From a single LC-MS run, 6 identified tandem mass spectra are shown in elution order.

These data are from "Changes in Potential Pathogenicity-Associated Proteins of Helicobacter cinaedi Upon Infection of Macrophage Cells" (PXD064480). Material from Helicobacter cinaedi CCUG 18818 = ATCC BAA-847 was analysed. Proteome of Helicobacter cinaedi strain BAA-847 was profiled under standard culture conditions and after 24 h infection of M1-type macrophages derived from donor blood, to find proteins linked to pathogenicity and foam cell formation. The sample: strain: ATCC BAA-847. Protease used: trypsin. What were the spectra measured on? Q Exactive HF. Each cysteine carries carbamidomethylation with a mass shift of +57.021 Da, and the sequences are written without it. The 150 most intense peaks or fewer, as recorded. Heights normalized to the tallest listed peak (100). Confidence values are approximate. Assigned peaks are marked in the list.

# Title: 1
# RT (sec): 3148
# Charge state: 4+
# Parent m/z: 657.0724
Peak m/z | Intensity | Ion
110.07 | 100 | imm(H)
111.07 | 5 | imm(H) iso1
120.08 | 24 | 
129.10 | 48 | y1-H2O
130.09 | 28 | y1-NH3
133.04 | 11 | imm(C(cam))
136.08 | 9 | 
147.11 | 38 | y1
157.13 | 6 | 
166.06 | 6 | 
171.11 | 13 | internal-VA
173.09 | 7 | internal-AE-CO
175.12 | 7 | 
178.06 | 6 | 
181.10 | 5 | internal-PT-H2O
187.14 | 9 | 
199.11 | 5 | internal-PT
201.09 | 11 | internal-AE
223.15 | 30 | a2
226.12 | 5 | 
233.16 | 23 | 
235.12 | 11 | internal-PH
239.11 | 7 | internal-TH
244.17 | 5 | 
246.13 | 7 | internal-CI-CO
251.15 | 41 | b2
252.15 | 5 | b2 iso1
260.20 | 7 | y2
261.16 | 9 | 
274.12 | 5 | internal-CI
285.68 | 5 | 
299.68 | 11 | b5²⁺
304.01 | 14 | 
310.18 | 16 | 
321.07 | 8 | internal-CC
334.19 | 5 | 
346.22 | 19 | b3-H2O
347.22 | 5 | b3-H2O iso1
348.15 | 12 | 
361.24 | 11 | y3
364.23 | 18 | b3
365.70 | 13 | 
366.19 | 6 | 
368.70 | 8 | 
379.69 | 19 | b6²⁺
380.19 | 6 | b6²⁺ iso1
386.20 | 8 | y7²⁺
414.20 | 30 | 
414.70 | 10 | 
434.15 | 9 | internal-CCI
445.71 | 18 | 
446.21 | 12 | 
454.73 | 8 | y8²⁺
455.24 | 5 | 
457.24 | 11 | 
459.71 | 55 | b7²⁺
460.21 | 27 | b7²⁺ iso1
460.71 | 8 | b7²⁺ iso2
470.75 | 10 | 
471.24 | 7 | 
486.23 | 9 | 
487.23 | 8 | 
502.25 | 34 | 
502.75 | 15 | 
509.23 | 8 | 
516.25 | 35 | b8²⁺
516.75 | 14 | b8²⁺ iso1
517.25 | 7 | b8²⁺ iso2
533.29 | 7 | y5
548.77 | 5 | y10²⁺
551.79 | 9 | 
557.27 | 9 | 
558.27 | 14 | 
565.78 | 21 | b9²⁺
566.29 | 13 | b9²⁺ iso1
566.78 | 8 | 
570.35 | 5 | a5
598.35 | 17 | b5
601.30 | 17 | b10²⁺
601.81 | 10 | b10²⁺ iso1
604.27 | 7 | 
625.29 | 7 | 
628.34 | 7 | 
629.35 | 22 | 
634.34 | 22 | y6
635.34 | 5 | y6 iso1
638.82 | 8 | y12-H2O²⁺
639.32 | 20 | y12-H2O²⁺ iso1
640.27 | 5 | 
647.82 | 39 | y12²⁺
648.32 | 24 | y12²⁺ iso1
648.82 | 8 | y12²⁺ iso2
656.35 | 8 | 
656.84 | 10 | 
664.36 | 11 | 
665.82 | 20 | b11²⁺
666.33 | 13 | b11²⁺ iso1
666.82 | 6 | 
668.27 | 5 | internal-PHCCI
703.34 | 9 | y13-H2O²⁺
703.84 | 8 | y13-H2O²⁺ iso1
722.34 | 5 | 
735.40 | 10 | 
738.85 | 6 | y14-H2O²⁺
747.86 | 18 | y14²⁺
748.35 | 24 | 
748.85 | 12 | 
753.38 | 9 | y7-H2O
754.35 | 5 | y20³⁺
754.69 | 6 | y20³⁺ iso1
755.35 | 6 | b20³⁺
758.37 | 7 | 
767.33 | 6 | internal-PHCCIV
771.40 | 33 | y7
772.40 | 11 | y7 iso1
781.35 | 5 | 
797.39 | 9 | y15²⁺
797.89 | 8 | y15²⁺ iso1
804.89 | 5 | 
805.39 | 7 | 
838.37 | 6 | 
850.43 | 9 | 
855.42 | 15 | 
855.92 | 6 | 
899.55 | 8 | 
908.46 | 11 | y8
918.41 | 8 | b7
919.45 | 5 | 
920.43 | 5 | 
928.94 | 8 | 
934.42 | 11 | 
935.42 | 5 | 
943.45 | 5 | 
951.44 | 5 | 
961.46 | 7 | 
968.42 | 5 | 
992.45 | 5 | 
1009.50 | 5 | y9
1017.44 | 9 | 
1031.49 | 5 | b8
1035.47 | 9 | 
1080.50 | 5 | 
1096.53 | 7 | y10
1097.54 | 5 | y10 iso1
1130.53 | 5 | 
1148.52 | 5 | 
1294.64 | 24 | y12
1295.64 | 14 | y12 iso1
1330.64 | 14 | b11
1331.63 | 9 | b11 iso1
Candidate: HLLPHCCIVAEPTSTHHTGDTIK isolated at M+1 (99%)

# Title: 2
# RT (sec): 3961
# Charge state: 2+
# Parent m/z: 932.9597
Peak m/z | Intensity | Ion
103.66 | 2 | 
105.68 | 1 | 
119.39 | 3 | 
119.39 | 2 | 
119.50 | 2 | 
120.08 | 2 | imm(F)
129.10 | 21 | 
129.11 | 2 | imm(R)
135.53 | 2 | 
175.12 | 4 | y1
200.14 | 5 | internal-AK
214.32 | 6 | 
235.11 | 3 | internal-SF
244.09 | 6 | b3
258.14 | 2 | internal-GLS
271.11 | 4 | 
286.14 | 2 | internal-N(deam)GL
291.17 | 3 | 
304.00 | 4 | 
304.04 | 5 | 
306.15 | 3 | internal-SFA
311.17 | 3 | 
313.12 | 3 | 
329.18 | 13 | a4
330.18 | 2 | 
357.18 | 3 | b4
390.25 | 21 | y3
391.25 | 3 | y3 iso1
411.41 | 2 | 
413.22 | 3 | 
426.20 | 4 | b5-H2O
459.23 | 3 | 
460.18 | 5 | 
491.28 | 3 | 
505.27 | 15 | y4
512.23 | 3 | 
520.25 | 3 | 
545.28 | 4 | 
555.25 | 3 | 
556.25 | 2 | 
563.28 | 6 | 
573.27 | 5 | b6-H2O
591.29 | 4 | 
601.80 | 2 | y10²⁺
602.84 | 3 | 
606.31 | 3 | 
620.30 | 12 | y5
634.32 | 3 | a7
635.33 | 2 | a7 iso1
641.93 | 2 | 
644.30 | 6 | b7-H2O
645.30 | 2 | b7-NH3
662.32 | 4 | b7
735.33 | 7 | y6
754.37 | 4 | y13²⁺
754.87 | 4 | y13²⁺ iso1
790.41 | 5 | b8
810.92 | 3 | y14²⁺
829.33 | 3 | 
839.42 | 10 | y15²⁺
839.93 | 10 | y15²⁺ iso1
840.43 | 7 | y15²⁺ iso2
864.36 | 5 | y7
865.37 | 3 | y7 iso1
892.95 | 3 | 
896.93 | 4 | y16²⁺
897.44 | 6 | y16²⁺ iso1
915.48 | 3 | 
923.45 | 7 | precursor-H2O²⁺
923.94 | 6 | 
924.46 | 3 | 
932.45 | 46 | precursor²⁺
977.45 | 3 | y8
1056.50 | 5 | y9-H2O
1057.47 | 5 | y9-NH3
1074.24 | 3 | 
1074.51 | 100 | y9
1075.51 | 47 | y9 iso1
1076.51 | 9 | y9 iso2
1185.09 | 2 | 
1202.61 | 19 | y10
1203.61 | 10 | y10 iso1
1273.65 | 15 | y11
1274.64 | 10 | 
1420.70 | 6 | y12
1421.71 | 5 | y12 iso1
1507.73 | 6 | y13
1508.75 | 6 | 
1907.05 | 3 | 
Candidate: AN(deam)GLSFAKPLEDDDKSR isolated at M+1 (90%)

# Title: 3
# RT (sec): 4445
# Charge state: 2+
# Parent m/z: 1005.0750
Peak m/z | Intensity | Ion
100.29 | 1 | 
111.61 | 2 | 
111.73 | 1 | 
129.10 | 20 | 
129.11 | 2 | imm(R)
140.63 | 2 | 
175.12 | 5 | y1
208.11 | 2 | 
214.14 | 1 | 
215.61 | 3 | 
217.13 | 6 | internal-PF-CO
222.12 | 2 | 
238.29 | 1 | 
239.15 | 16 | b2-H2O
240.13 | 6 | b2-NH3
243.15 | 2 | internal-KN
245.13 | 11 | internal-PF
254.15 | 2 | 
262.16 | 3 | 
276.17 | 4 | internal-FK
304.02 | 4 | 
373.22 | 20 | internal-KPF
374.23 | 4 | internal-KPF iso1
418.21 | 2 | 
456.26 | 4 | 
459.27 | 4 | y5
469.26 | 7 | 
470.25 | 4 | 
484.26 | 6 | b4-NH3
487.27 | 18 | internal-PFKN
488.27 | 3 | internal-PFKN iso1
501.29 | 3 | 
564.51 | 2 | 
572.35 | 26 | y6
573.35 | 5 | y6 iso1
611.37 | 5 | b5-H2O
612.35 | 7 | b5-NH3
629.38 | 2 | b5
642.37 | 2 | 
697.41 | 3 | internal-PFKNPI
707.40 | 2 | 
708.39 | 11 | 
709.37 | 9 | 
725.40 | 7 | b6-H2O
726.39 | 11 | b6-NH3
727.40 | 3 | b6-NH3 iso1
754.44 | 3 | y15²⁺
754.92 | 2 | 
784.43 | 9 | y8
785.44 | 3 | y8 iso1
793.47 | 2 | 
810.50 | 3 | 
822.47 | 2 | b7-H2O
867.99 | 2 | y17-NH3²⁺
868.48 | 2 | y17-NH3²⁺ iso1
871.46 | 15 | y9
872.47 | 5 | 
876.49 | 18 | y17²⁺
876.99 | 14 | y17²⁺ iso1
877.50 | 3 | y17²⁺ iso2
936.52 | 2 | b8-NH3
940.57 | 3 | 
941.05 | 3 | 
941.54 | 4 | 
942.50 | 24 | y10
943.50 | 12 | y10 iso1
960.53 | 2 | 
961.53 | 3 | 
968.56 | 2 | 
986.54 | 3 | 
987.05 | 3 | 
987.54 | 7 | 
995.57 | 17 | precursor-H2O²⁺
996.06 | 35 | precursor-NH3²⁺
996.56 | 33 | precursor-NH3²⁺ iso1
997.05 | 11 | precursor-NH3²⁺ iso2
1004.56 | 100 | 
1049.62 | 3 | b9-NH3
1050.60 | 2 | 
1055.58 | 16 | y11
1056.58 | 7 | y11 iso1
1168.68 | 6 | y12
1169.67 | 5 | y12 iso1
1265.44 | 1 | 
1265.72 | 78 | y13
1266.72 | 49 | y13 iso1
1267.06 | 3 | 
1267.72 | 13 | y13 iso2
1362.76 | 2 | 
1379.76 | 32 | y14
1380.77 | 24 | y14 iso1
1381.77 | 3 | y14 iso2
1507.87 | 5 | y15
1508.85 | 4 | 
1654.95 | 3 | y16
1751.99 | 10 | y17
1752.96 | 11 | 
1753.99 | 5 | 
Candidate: QKPFKNPIIASPDIGGVAR isolated at M+1 (99%)

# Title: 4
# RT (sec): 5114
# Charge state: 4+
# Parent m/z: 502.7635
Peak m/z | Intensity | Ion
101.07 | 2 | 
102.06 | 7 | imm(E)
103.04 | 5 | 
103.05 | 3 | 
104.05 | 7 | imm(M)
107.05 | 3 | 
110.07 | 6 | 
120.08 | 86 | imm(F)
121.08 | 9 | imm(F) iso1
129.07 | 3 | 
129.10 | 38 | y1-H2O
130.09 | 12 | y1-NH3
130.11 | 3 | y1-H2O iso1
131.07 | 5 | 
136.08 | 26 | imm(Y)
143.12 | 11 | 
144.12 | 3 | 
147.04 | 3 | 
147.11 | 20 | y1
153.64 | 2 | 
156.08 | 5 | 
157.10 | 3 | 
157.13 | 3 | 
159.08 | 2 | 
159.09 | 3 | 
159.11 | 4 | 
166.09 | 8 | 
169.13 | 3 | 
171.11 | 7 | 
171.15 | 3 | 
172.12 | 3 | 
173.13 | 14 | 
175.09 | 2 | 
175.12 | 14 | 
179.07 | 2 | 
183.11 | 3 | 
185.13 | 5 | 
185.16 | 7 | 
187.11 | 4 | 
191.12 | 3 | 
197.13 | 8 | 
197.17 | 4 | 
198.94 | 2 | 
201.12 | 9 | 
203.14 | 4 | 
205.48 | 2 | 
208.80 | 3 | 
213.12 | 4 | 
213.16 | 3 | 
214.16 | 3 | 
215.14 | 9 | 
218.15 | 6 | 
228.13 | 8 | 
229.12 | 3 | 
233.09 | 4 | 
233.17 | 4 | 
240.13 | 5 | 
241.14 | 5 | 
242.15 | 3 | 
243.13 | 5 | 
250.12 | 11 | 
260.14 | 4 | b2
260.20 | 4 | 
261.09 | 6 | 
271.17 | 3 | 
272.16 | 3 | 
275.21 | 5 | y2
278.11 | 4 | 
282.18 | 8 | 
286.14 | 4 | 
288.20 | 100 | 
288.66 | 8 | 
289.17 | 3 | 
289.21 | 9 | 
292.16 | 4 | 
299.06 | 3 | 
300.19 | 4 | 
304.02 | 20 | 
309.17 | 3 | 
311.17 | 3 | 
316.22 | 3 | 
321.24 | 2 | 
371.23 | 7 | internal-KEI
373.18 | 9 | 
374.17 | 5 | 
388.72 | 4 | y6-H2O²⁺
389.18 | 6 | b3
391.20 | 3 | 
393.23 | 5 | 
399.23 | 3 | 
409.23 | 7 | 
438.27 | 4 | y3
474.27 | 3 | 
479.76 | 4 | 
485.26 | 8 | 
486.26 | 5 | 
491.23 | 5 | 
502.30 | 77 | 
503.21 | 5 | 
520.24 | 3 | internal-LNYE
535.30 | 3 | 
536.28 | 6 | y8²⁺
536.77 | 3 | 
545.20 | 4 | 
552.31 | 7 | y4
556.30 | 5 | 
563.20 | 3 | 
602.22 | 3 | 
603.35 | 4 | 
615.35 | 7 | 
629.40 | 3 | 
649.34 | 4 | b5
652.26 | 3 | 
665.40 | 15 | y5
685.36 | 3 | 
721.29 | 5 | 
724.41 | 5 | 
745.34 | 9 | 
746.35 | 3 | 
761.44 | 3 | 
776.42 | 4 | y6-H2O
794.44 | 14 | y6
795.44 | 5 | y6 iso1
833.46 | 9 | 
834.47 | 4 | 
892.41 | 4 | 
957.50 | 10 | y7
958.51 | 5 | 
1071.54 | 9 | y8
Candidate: MKEIFSSLNYELNYKK isolated at M+1 (99%)

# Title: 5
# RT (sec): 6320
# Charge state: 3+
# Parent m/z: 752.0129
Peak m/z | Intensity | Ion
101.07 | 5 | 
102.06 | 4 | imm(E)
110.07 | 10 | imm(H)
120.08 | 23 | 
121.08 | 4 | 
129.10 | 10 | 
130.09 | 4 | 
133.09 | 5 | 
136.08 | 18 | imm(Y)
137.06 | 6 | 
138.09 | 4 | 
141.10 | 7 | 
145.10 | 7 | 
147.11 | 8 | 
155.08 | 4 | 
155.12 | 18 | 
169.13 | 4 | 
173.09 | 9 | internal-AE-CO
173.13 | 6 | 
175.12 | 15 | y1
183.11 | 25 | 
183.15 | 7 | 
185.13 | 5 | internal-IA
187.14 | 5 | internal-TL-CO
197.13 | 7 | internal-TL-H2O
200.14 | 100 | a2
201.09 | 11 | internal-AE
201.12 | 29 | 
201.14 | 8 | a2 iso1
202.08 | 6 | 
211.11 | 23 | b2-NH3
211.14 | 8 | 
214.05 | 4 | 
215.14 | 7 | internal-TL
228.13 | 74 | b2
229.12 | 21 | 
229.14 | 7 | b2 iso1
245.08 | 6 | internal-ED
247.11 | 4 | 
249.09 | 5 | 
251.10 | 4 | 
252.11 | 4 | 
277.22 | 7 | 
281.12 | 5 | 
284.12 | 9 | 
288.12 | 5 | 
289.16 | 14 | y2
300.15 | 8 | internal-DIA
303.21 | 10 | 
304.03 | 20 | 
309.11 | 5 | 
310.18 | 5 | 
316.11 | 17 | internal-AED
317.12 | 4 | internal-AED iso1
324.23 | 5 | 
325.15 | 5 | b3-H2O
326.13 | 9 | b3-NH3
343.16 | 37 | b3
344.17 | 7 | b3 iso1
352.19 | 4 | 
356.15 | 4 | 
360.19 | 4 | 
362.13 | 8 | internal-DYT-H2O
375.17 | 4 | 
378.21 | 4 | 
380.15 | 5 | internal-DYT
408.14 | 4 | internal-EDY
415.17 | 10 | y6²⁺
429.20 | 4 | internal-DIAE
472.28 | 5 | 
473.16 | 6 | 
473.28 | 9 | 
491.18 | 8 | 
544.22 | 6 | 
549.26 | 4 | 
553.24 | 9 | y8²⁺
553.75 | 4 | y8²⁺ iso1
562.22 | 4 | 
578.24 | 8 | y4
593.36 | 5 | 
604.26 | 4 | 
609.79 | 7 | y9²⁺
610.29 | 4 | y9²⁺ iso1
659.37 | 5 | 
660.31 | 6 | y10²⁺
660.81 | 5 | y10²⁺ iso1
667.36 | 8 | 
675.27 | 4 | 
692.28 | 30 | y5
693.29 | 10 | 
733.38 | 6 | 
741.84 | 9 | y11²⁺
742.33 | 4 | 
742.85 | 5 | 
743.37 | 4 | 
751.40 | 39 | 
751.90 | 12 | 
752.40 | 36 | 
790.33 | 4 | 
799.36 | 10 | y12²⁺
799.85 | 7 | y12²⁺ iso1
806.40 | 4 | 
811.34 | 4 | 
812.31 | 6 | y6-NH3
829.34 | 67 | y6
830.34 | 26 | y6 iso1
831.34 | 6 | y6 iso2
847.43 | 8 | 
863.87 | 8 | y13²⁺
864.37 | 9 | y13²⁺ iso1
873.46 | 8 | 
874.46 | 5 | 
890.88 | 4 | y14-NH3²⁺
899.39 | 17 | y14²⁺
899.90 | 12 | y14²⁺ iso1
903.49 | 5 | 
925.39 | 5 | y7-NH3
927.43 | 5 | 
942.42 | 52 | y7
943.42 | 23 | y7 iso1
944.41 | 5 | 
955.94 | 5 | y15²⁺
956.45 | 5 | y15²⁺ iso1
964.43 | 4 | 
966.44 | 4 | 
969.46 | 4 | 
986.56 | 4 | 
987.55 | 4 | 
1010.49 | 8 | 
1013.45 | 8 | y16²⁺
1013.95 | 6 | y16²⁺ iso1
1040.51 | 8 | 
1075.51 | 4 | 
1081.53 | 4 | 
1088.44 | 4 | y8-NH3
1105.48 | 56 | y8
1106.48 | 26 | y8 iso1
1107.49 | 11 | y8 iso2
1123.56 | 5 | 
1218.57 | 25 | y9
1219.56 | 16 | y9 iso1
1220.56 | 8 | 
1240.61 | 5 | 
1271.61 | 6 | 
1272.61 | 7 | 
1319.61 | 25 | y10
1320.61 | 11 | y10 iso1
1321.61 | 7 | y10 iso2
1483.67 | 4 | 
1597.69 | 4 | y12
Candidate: NLDIAEDYTLYLHNCENR isolated at M+1 (99%)

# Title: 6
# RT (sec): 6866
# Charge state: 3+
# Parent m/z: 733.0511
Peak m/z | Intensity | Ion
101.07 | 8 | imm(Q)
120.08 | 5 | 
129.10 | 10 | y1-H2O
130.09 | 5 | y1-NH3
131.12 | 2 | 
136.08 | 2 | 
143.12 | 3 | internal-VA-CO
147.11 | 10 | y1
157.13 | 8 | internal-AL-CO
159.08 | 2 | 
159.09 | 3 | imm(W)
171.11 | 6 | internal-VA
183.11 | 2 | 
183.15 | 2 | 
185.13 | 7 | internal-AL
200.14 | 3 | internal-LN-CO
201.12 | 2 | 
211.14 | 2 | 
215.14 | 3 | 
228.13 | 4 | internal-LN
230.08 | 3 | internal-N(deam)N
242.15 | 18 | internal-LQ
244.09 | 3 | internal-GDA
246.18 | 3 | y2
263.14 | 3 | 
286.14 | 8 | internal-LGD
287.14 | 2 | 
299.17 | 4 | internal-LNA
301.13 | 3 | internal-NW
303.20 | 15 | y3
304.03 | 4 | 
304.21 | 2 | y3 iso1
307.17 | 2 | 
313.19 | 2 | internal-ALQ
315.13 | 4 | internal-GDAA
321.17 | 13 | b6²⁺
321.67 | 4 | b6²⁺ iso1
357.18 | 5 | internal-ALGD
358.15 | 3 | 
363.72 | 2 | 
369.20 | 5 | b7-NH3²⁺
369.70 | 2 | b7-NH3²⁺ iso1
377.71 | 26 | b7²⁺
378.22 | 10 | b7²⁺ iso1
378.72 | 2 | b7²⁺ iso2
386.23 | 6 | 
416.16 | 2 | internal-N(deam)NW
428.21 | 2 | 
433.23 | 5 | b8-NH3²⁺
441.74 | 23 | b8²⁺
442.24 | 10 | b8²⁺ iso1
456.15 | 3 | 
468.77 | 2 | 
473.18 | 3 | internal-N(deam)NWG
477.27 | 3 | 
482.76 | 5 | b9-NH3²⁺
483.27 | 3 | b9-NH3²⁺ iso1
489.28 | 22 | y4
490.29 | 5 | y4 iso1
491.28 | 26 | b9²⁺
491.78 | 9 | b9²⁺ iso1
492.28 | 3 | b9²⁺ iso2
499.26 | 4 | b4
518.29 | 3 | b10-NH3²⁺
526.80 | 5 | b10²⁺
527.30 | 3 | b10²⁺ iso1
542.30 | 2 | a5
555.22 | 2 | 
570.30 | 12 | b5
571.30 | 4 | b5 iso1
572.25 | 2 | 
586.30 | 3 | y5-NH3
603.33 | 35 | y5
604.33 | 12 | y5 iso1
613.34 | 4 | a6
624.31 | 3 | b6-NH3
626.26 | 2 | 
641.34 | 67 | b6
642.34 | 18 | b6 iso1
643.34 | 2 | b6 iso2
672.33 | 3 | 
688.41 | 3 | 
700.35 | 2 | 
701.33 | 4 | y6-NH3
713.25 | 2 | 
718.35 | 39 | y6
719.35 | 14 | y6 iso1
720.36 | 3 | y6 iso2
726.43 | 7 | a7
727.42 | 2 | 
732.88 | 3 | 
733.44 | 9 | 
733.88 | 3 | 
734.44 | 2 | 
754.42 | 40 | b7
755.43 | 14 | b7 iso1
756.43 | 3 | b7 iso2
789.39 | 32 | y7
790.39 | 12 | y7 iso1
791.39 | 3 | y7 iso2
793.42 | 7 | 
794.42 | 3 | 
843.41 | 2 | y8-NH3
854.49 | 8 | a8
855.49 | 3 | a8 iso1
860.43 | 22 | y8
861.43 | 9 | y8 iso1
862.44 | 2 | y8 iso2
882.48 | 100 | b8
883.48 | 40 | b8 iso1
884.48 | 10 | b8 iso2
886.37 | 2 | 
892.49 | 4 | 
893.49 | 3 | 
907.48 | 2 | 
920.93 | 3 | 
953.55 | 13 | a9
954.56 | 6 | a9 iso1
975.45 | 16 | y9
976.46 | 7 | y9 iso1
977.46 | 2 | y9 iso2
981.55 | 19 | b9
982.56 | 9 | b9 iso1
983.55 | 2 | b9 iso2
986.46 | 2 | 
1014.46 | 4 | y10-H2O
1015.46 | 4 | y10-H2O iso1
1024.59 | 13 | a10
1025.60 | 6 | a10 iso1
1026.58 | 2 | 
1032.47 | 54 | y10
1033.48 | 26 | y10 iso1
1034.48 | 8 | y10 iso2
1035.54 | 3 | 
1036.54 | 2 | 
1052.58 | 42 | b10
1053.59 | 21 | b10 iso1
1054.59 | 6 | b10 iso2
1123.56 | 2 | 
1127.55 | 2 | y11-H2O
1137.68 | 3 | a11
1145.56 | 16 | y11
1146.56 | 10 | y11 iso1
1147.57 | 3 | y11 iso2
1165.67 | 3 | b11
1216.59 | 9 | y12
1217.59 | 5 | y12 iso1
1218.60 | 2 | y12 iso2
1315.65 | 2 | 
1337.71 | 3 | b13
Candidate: DRLNAALQVALGDAAN(deam)NWGVK (98%)